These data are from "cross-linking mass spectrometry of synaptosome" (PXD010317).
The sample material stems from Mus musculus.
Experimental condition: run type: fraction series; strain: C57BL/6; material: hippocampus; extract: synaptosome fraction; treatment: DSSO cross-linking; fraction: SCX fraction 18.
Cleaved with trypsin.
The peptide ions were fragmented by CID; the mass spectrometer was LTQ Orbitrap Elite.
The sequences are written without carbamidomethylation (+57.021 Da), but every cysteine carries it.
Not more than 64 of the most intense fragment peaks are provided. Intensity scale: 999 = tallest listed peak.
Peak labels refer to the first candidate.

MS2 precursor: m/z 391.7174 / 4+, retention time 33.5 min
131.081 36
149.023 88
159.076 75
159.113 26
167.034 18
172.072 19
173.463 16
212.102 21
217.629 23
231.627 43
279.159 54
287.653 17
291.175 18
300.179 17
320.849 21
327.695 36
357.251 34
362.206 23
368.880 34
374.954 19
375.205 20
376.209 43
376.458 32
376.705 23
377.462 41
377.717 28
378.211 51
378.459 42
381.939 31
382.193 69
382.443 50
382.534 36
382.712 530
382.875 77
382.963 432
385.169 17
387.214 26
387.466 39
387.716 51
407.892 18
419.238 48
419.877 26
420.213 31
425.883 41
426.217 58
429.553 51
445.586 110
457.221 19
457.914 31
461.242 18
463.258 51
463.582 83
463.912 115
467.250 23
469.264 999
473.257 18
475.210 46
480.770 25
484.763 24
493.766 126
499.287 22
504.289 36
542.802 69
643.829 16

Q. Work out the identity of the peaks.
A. 357.251 [y(3) +PIK], 327.695 [y(6)++ +PAE], 499.287 [y(9)++ +SQK], 542.802 [y(10)++ +S], 362.206 [y(10)+++], 407.892 [y(11)+++ +H], 445.586 [y(12)+++ +L], 469.264 [y(13)+++ +A], 377.462 [y(14)++++ +T], 159.076 [b(2) +GT], 473.257 [b(14)+++], 212.102 [b(3)-H2O], 231.627 [b(5)-H2O++], 643.829 [b(13)-H2O++], 131.081 [a(2)], 387.214 [precursor-H2O++++], 377.717 [y(14)++++ isotope], 387.466 [precursor-H2O++++ isotope], 387.716 [precursor-H2O++++ 2nd isotope]

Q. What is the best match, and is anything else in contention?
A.
* GTALHSSQKPAEPIK, 98%